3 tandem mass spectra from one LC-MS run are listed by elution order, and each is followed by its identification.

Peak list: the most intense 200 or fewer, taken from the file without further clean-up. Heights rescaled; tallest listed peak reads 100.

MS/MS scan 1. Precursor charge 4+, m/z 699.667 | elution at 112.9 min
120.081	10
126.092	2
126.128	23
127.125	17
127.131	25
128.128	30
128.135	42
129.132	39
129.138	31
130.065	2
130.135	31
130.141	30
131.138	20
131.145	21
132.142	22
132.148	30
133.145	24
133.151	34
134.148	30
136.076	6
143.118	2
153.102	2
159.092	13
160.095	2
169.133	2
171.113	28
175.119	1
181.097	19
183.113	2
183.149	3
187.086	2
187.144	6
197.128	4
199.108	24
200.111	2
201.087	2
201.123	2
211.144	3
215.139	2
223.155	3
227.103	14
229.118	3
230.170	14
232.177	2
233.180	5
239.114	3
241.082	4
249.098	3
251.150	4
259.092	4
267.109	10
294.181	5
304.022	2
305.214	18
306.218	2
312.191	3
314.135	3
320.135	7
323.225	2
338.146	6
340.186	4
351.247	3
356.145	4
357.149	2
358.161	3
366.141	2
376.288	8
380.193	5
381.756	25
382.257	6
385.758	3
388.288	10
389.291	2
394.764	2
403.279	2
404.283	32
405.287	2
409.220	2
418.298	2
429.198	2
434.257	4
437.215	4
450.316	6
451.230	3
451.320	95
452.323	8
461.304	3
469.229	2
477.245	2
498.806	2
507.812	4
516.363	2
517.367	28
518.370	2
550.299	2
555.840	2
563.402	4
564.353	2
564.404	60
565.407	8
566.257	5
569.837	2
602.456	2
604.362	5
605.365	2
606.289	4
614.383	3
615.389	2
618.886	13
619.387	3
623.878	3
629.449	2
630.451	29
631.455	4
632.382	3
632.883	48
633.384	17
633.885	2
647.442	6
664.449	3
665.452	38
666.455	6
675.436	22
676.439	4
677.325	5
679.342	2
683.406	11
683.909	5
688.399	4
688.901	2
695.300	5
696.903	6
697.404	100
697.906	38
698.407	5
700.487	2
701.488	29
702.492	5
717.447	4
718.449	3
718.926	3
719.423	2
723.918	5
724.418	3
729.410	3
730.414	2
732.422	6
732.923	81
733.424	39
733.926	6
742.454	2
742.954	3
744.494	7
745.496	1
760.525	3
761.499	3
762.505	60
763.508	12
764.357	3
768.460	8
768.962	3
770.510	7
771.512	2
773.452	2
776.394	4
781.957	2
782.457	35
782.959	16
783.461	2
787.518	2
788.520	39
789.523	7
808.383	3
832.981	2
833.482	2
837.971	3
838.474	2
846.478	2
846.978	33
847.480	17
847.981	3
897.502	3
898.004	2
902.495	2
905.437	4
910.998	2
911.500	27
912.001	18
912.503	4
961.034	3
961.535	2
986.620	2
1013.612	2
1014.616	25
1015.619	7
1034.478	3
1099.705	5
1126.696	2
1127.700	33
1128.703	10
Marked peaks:
m/z 451.320: y1+
m/z 564.404: y2+
m/z 665.452: y3+
m/z 762.505: y4+
m/z 381.756: y4++
m/z 404.283: b1+
m/z 517.367: b2+
m/z 630.451: b3+
m/z 701.488: b4+
m/z 788.520: b5+
m/z 1014.616: b7+
m/z 1127.700: b8+
m/z 632.883: b9++
m/z 697.404: b10++
m/z 732.923: b11++
m/z 782.457: b12++
m/z 846.978: b13++
m/z 911.500: b14++
m/z 961.034: b15++
m/z 647.442: y3-H2O+
m/z 744.494: y4-H2O+
m/z 770.510: b5-H2O+
m/z 623.878: b9-H2O++
m/z 688.399: b10-H2O++
m/z 723.918: b11-H2O++
m/z 773.452: b12-H2O++
m/z 837.971: b13-H2O++
m/z 902.495: b14-H2O++
m/z 376.288: a1+
m/z 602.456: a3+
m/z 760.525: a5+
m/z 986.620: a7+
m/z 1099.705: a8+
m/z 143.118: int. AV-CO
m/z 171.113: int. AV
m/z 181.097: int. PT-H2O
m/z 183.149: int. LP-CO
m/z 187.144: int. TL-CO
m/z 197.128: int. TL-H2O
m/z 199.108: int. PT
m/z 201.087: int. EA
m/z 201.123: int. VE-CO
m/z 211.144: int. LP
m/z 215.139: int. TL
m/z 223.155: int. LH-CO
m/z 227.103: int. PE
m/z 229.118: int. VE
m/z 239.114: int. HE-CO
m/z 241.082: int. EE-H2O
m/z 249.098: int. HE-H2O
m/z 251.150: int. LH
m/z 259.092: int. EE
m/z 267.109: int. HE
m/z 294.181: int. LPT-H2O
m/z 312.191: int. LPT
m/z 314.135: int. SPE
m/z 320.135: int. HEA-H2O
m/z 338.146: int. HEA
m/z 340.186: int. PEL
m/z 358.161: int. VEE
m/z 380.193: int. ELH
m/z 429.198: int. EAVE
m/z 437.215: int. HEAV
m/z 451.230: int. LHEA
m/z 477.245: int. PELH
m/z 606.289: int. PELHE
m/z 677.325: int. PELHEA
m/z 305.214: cleaved tag
m/z 126.128: reporter
m/z 127.125: reporter
m/z 127.131: reporter
m/z 128.128: reporter
m/z 128.135: reporter
m/z 129.132: reporter
m/z 129.138: reporter
m/z 130.135: reporter
m/z 130.141: reporter
m/z 131.138: reporter
m/z 131.145: reporter
m/z 132.142: reporter
m/z 132.148: reporter
m/z 133.145: reporter
m/z 133.151: reporter
m/z 134.148: reporter
m/z 200.111: int. PT isotope
m/z 306.218: cleaved tag isotope
m/z 382.257: y4++ isotope
m/z 405.287: b1+ isotope
m/z 452.323: y1+ isotope
m/z 518.370: b2+ isotope
m/z 565.407: y2+ isotope
m/z 631.455: b3+ isotope
m/z 633.384: b9++ isotope
m/z 633.885: b9++ 2nd isotope
m/z 666.455: y3+ isotope
m/z 688.901: b10-H2O++ isotope
m/z 697.906: b10++ isotope
m/z 698.407: b10++ 2nd isotope
m/z 702.492: b4+ isotope
m/z 724.418: b11-H2O++ isotope
m/z 733.424: b11++ isotope
m/z 733.926: b11++ 2nd isotope
m/z 745.496: y4-H2O+ isotope
m/z 763.508: y4+ isotope
m/z 771.512: b5-H2O+ isotope
m/z 782.959: b12++ isotope
m/z 783.461: b12++ 2nd isotope
m/z 789.523: b5+ isotope
m/z 838.474: b13-H2O++ isotope
m/z 847.480: b13++ isotope
m/z 847.981: b13++ 2nd isotope
m/z 912.001: b14++ isotope
m/z 912.503: b14++ 2nd isotope
m/z 961.535: b15++ isotope
m/z 1015.619: b7+ isotope
m/z 1128.703: b8+ isotope
Peptide call: [+304.2071]-VLLASPELHEAVEEVLPTLK[+304.2071]
How sure: firm
Close rivals: none found
Calculated mass: 2794.6341 Da
Backbone bonds with an ion: 18 of 19

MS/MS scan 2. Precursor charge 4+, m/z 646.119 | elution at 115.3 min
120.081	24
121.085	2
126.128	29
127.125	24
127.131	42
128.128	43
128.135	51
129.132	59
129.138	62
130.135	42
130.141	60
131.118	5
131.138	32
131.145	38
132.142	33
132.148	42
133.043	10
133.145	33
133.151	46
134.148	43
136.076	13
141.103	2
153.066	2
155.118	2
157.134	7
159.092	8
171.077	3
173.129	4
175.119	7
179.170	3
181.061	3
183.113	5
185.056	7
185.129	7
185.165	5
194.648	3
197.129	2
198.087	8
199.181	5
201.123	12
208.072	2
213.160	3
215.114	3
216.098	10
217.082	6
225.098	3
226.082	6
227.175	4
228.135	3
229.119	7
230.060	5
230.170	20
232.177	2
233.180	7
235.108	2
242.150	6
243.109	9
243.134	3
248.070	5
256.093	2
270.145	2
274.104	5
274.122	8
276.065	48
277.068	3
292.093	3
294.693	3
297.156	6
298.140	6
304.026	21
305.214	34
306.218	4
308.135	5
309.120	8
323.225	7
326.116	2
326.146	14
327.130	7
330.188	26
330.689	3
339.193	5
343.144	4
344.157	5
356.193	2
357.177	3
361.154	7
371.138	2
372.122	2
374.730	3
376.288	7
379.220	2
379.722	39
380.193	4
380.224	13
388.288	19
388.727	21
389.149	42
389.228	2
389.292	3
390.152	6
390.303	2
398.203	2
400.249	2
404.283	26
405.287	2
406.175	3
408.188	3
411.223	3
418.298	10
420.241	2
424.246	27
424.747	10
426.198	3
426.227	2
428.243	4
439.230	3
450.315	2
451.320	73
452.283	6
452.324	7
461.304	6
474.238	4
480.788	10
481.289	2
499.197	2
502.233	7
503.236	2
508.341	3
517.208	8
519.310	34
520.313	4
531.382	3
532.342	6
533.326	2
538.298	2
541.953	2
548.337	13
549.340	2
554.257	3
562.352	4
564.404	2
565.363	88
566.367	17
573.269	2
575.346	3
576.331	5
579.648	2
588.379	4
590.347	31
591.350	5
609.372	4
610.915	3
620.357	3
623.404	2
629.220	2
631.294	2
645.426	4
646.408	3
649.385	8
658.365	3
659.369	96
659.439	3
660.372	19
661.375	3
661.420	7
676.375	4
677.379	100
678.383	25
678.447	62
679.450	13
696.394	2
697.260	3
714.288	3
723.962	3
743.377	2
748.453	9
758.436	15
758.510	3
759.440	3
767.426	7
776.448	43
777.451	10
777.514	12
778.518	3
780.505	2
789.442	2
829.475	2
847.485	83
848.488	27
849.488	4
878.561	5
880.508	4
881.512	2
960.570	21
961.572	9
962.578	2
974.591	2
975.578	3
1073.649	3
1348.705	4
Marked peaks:
m/z 451.320: y1+
m/z 565.363: y2+
m/z 678.447: y3+
m/z 777.514: y4+
m/z 878.561: y5+
m/z 404.283: b1+
m/z 519.310: b2+
m/z 590.347: b3+
m/z 677.379: b4+
m/z 776.448: b5+
m/z 847.485: b6+
m/z 960.570: b7+
m/z 1073.649: b8+
m/z 1348.705: b10+
m/z 548.337: y2-NH3+
m/z 661.420: y3-NH3+
m/z 974.591: y6-H2O+
m/z 975.578: y6-NH3+
m/z 659.369: b4-H2O+
m/z 758.436: b5-H2O+
m/z 829.475: b6-H2O+
m/z 376.288: a1+
m/z 562.352: a3+
m/z 649.385: a4+
m/z 748.453: a5+
m/z 157.134: int. AL-CO
m/z 173.129: int. TV-CO
m/z 183.113: int. TV-H2O
m/z 185.129: int. AL
m/z 185.165: int. VI-CO
m/z 198.087: int. NT-H2O
m/z 199.181: int. LL-CO
m/z 201.123: int. TV
m/z 213.160: int. VI
m/z 215.114: int. QN-CO
m/z 216.098: int. NT
m/z 227.175: int. LL
m/z 228.135: int. IN
m/z 229.119: int. DI
m/z 242.150: int. IQ
m/z 243.109: int. QN
m/z 248.070: int. C[+57.0215]D-CO
m/z 256.093: int. DAS-H2O
m/z 274.104: int. DAS
m/z 274.122: int. LC[+57.0215]
m/z 276.065: int. C[+57.0215]D
m/z 326.146: int. QNT-H2O
m/z 344.157: int. QNT
m/z 356.193: int. IQN
m/z 357.177: int. DIQ
m/z 389.149: int. LC[+57.0215]D
m/z 502.233: int. LLC[+57.0215]D
m/z 517.208: int. C[+57.0215]DIQ
m/z 133.043: Imm-C(cam)
m/z 305.214: cleaved tag
m/z 126.128: reporter
m/z 127.125: reporter
m/z 127.131: reporter
m/z 128.128: reporter
m/z 128.135: reporter
m/z 129.132: reporter
m/z 129.138: reporter
m/z 130.135: reporter
m/z 130.141: reporter
m/z 131.138: reporter
m/z 131.145: reporter
m/z 132.142: reporter
m/z 132.148: reporter
m/z 133.145: reporter
m/z 133.151: reporter
m/z 134.148: reporter
m/z 277.068: int. C[+57.0215]D isotope
m/z 306.218: cleaved tag isotope
m/z 390.152: int. LC[+57.0215]D isotope
m/z 405.287: b1+ isotope
m/z 452.324: y1+ isotope
m/z 503.236: int. LLC[+57.0215]D isotope
m/z 520.313: b2+ isotope
m/z 549.340: y2-NH3+ isotope
m/z 566.367: y2+ isotope
m/z 591.350: b3+ isotope
m/z 660.372: b4-H2O+ isotope
m/z 661.375: b4-H2O+ 2nd isotope
m/z 678.383: b4+ isotope
m/z 679.450: y3+ isotope
m/z 759.440: b5-H2O+ isotope
m/z 777.451: b5+ isotope
m/z 778.518: y4+ isotope
m/z 848.488: b6+ isotope
m/z 849.488: b6+ 2nd isotope
m/z 961.572: b7+ isotope
m/z 962.578: b7+ 2nd isotope
Peptide call: [+304.2071]-VDASVALLC[+57.0215]DIQNTVINK[+304.2071]
How sure: firm
Close rivals: none found
Calculated mass: 2580.4442 Da
Backbone bonds with an ion: 14 of 17

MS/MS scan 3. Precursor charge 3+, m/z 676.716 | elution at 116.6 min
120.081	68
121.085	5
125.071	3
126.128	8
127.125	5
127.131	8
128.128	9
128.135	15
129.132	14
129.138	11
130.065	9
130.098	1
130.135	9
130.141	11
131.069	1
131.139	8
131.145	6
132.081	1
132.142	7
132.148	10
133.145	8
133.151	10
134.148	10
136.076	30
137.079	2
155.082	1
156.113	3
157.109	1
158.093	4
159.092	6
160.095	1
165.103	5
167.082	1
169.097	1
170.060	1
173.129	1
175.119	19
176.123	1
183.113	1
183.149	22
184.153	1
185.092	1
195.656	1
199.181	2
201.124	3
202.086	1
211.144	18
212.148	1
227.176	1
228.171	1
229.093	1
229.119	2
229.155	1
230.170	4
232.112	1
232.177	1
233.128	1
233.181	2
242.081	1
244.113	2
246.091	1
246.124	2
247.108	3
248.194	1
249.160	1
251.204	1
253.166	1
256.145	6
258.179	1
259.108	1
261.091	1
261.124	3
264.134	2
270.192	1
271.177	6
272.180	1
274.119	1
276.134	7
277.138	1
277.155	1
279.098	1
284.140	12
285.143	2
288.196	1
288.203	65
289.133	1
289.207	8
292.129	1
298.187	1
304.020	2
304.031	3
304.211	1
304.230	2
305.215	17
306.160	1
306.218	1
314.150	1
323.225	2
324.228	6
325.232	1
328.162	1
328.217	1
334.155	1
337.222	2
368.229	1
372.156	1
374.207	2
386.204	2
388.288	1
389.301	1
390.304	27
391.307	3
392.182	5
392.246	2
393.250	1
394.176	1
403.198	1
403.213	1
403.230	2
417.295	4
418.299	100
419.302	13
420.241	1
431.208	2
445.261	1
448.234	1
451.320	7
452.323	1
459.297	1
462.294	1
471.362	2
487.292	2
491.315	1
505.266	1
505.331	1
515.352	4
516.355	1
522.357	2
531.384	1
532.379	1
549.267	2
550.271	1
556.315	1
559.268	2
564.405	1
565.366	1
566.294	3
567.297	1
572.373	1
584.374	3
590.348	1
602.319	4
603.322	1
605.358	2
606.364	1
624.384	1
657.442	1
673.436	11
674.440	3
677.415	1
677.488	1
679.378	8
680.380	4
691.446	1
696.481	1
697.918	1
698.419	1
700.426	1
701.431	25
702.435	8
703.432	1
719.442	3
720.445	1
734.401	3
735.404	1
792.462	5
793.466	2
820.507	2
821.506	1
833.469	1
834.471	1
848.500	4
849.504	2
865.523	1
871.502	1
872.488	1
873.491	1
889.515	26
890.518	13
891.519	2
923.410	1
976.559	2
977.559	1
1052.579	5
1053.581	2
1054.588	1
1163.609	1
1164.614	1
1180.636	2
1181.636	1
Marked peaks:
m/z 175.119: y1+
m/z 288.203: y2+
m/z 403.230: y3+
m/z 566.294: y4+
m/z 679.378: y5+
m/z 792.462: y6+
m/z 889.515: y7+
m/z 445.261: y7++
m/z 1052.579: y8+
m/z 1180.636: y9+
m/z 505.266: y11+++
m/z 418.299: b1+
m/z 515.352: b2+
m/z 701.431: b3+
m/z 848.500: b4+
m/z 976.559: b5+
m/z 157.109: y1-H2O+
m/z 158.093: y1-NH3+
m/z 270.192: y2-H2O+
m/z 271.177: y2-NH3+
m/z 386.204: y3-NH3+
m/z 549.267: y4-NH3+
m/z 871.502: y7-H2O+
m/z 872.488: y7-NH3+
m/z 1163.609: y9-NH3+
m/z 390.304: a1+
m/z 673.436: a3+
m/z 820.507: a4+
m/z 183.149: int. PI-CO
m/z 199.181: int. II-CO
m/z 201.124: int. DI-CO
m/z 211.144: int. PI
m/z 227.176: int. II
m/z 229.119: int. DI
m/z 233.128: int. YP-CO
m/z 249.160: int. IY-CO
m/z 256.145: int. PW-CO
m/z 261.124: int. YP
m/z 264.134: int. QY-CO
m/z 276.134: int. FQ
m/z 277.155: int. IY
m/z 279.098: int. YD
m/z 284.140: int. PW
m/z 292.129: int. QY
m/z 306.160: int. WF-CO
m/z 324.228: int. PII
m/z 334.155: int. WF
m/z 374.207: int. YPI
m/z 392.182: int. IYD
m/z 431.208: int. PWF
m/z 487.292: int. YPII
m/z 559.268: int. PWFQ
m/z 602.319: int. PIIYD
m/z 120.081: Imm-F
m/z 136.076: Imm-Y
m/z 159.092: Imm-W
m/z 305.215: cleaved tag
m/z 126.128: reporter
m/z 127.125: reporter
m/z 127.131: reporter
m/z 128.128: reporter
m/z 128.135: reporter
m/z 129.132: reporter
m/z 129.138: reporter
m/z 130.135: reporter
m/z 130.141: reporter
m/z 131.139: reporter
m/z 131.145: reporter
m/z 132.142: reporter
m/z 132.148: reporter
m/z 133.145: reporter
m/z 133.151: reporter
m/z 134.148: reporter
m/z 121.085: Imm-F isotope
m/z 137.079: Imm-Y isotope
m/z 160.095: Imm-W isotope
m/z 176.123: y1+ isotope
m/z 184.153: int. PI-CO isotope
m/z 212.148: int. PI isotope
m/z 272.180: y2-NH3+ isotope
m/z 277.138: int. FQ isotope
m/z 285.143: int. PW isotope
m/z 289.207: y2+ isotope
m/z 306.218: cleaved tag isotope
m/z 325.232: int. PII isotope
m/z 391.307: a1+ isotope
m/z 419.302: b1+ isotope
m/z 516.355: b2+ isotope
m/z 550.271: y4-NH3+ isotope
m/z 567.297: y4+ isotope
m/z 603.322: int. PIIYD isotope
m/z 674.440: a3+ isotope
m/z 680.380: y5+ isotope
m/z 702.435: b3+ isotope
m/z 703.432: b3+ 2nd isotope
m/z 793.466: y6+ isotope
m/z 821.506: a4+ isotope
m/z 849.504: b4+ isotope
m/z 873.491: y7-NH3+ isotope
m/z 890.518: y7+ isotope
m/z 891.519: y7+ 2nd isotope
m/z 977.559: b5+ isotope
m/z 1053.581: y8+ isotope
m/z 1054.588: y8+ 2nd isotope
m/z 1164.614: y9-NH3+ isotope
m/z 1181.636: y9+ isotope
Peptide call: [+304.2071]-IPWFQYPIIYDIR
How sure: firm
Close rivals: none found
Calculated mass: 2027.1205 Da
Backbone bonds with an ion: 12 of 12

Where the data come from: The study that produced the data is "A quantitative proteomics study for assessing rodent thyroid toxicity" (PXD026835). The sample was taken from Rattus norvegicus. Experimental condition: strain: Wistar (RjHan:WI), male; material: liver; fraction: 2. Proteolysis was carried out with trypsin. How were the spectra acquired? On Q Exactive HF, using HCD.